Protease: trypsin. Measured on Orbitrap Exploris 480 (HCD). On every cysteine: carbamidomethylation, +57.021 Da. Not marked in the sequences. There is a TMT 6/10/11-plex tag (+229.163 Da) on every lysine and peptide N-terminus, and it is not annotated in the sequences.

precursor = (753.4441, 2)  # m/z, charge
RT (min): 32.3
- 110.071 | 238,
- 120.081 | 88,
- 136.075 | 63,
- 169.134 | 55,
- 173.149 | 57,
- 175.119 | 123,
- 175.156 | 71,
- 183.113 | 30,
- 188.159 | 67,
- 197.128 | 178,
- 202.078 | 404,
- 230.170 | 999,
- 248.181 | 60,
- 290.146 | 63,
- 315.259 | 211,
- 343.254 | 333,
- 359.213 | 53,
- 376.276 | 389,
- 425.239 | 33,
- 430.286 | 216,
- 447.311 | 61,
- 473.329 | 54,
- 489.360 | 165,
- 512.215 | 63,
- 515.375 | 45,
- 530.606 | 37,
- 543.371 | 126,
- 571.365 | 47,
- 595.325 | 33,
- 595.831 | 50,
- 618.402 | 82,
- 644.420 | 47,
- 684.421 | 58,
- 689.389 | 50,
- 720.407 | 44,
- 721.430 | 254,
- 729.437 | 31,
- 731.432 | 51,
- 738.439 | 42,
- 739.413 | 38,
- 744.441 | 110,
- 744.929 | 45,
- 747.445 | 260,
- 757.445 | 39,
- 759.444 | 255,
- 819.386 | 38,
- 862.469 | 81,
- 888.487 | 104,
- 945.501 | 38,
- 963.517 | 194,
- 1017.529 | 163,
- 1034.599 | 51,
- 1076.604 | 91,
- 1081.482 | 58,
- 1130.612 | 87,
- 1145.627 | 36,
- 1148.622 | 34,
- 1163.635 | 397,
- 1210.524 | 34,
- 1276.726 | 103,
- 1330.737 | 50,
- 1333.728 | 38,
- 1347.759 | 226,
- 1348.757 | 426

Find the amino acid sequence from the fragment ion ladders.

The neutral mass calculated from the precursor m/z 753.4441 and charge 2+ is 1504.874 Da.

Reading the y ions from the C-terminus, with water plus a proton (19.018) as the start:
y1 376.276: +357.258 = K(+229.16)
y2 489.360: +113.084 = L/I
y3 618.402: +129.042 = E
y4 747.445: +129.043 = E
y5 862.469: +115.024 = D
y6 963.517: +101.048 = T
y7 1076.604: +113.087 = L/I
y8 1163.635: +87.031 = S
Delta (MH+ - last y): 342.25 = L/I with the terminal +229.16

From a start of one proton (1.007), the b ions read from the N-terminal end:
b1 343.254: +342.247 = L/I with the terminal +229.16
b2 430.286: +87.032 = S
b3 543.371: +113.085 = L/I
b4 644.420: +101.049 = T
b5 759.444: +115.024 = D
b6 888.487: +129.043 = E
b7 1017.529: +129.042 = E
b8 1130.612: +113.083 = L/I
The last b ion falls 357.26 short of MH+ minus water, which corresponds to K(+229.16)

Matched peptide: ISITDEELK. Calculated mass: 1504.875 Da. Caveat: nothing in these steps tells L from I.

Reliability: confident
Fragment annotation: 230.170 -> cleaved tag, 315.259 -> a1, 343.254 -> b1, 376.276 -> y1, 430.286 -> b2, 489.360 -> y2, 515.375 -> a3, 543.371 -> b3, 618.402 -> y3, 644.420 -> b4, 729.437 -> y4-H2O, 744.441 -> precursor-H2O²⁺, 744.929 -> precursor-NH3²⁺, 747.445 -> y4, 759.444 -> b5, 862.469 -> y5, 888.487 -> b6, 945.501 -> y6-H2O, 963.517 -> y6, 1017.529 -> b7, 1076.604 -> y7, 1130.612 -> b8, 1145.627 -> y8-H2O, 1163.635 -> y8